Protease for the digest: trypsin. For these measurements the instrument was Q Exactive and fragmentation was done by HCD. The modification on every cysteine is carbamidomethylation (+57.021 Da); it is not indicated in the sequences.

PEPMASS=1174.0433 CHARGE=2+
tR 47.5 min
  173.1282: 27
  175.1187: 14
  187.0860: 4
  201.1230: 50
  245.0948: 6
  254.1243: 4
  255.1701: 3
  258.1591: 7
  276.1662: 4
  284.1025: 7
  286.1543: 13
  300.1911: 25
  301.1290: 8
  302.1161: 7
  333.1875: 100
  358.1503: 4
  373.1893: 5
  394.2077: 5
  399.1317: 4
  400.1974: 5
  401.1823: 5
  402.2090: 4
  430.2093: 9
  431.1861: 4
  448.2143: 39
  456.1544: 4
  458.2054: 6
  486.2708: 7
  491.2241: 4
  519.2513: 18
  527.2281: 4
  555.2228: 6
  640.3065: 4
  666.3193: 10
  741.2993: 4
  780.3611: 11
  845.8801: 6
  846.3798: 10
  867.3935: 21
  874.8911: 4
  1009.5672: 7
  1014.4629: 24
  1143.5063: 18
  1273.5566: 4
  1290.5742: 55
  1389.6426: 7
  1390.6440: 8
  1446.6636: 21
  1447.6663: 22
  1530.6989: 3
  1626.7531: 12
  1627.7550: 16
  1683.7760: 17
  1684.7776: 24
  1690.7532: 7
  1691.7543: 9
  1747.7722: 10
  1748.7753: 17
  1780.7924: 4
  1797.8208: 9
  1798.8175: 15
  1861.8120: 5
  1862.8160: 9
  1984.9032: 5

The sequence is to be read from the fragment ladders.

At charge 2+, a precursor m/z of 1174.0433 gives a neutral mass of 2346.072 Da.

y ladder from the C-terminus, baseline water + proton = 19.018:
y1 175.1187: +156.1009 = R
y2 276.1662: +101.0475 = T
y3 333.1875: +57.0213 = G
y4 448.2143: +115.0268 = maybe D
y5 519.2513: +71.0370 = A
y6 666.3193: +147.0680 = F
y7 780.3611: +114.0418 = N
y8 867.3935: +87.0324 = S
y9 1014.4629: +147.0694 = F
y10 1143.5063: +129.0434 = E
y11 1290.5742: +147.0679 = F
y12 1389.6426: +99.0684 = V
y13 1446.6636: +57.0210 = G
y15 1690.7532: +244.0896 = a gap that could be M(+15.99) + P
y16 1747.7722: +57.0190 = G
y17 1861.8120: +114.0398 = N
Between the last y ion and the whole peptide (MH+): 485.27 = residues not identified by this step

b ions read from the N-terminal end; the starting point is a proton (1.007):
b2 201.1230: +200.1157 = a gap that could be L/I + S, or T + V
b3 300.1911: +99.0681 = V
b4 486.2708: +186.0797 = W

From these steps alone: (200.1157 Da)VWNG(244.0896 Da)GVFEFSNFA(115.0268 Da)GTR.

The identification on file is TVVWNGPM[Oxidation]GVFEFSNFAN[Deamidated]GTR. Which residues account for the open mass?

The gap of 200.1157 is TV, calculated 200.116.
The gap of 244.0896 is PM[Oxidation], calculated 244.088.
The gap of 115.0268 is N[Deamidated], calculated 115.027.
Calculated mass 2346.074 Da; observed 2346.072 Da.

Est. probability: 0.98
Explained peaks:
| m/z | ion |
|---|---|
| 333.1875 | y3 |
| 1290.5742 | y11 |
| 201.1230 | b2 |
| 448.2143 | y4 |
| 173.1282 | a2 |
| 300.1911 | b3 |
| 1014.4629 | y9 |
| 1684.7776 | y16-CH4SO iso1 |
| 1447.6663 | y13 iso1 |
| 867.3935 | y8 |
| 1446.6636 | y13 |
| 1143.5063 | y10 |
| 519.2513 | y5 |
| 1748.7753 | y16 iso1 |
| 1683.7760 | y16-CH4SO |
| 1627.7550 | y15-CH4SO iso1 |
| 1798.8175 | y17-CH4SO iso1 |
| 175.1187 | y1 |
| 286.1543 | int. VW |
| 1626.7531 | y15-CH4SO |
| 780.3611 | y7 |
| 1747.7722 | y16 |
| 846.3798 | y15++ iso1 |
| 666.3193 | y6 |
| 1691.7543 | y15 iso1 |
| 1797.8208 | y17-CH4SO |
| 1862.8160 | y17 iso1 |
| 1390.6440 | y12 iso1 |
| 301.1290 | int. WN |
| 486.2708 | b4 |
| 1389.6426 | y12 |
| 302.1161 | int. GPM[Oxidation] |
| 1690.7532 | y15 |
| 258.1591 | y2-H2O |
| 845.8801 | y15++ |
| 245.0948 | int. PM[Oxidation] |
| 401.1823 | int. PM[Oxidation]GV |
| 1861.8120 | y17 |
| 400.1974 | int. VWN |
| 358.1503 | int. WNG |
| 431.1861 | y4-NH3 |
| 276.1662 | y2 |
| 1273.5566 | y11-NH3 |
| 640.3065 | b6-NH3 |